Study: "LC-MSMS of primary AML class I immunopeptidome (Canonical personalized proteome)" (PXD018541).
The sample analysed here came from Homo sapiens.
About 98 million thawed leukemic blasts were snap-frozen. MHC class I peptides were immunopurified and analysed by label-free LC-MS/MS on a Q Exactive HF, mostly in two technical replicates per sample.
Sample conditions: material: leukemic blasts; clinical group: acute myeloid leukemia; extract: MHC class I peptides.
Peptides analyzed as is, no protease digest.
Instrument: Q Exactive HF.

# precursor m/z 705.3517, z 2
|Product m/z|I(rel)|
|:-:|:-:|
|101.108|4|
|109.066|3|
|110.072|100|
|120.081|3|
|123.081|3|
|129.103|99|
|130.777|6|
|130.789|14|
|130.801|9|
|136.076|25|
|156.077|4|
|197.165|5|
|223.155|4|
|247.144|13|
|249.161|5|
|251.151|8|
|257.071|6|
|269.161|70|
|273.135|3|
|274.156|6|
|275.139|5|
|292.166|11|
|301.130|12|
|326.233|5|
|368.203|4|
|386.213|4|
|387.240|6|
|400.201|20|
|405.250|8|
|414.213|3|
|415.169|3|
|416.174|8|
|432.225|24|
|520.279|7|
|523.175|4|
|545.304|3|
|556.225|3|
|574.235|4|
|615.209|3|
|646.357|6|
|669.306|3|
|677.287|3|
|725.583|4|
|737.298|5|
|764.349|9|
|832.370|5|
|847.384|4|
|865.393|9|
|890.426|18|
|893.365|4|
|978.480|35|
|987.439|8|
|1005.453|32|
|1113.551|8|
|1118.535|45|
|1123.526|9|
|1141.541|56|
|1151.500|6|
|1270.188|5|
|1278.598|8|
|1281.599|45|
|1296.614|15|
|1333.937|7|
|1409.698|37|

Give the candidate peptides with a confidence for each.
KYLDEDTIYHL (very high, 99%)

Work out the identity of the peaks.
| m/z | ion |
|---|---|
| 101.11 | a1 |
| 110.07 | imm(H) |
| 136.08 | imm(Y) |
| 251.15 | y2-18 |
| 269.16 | y2 |
| 273.14 | internal YH-28 |
| 274.16 | b2-18 |
| 275.14 | b2-17 |
| 292.17 | b2 |
| 301.13 | internal YH |
| 387.24 | b3-18 |
| 405.25 | b3 |
| 414.21 | y3-18 |
| 432.23 | y3 |
| 520.28 | b4 |
| 545.30 | y4 |
| 646.36 | y5 |
| 764.35 | b6 |
| 847.38 | b7-18 |
| 865.39 | b7 |
| 890.43 | y7 |
| 978.48 | b8 |
| 987.44 | y8-18 |
| 1005.45 | y8 |
| 1113.55 | a9 |
| 1118.54 | y9 |
| 1123.53 | b9-18 |
| 1141.54 | b9 |
| 1278.60 | b10 |
| 1281.60 | y10 |
| 1409.70 | precursor |

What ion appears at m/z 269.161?
The peak at m/z 269.161 comes from y2, that is, the last 2 residues (HL), charge 1+.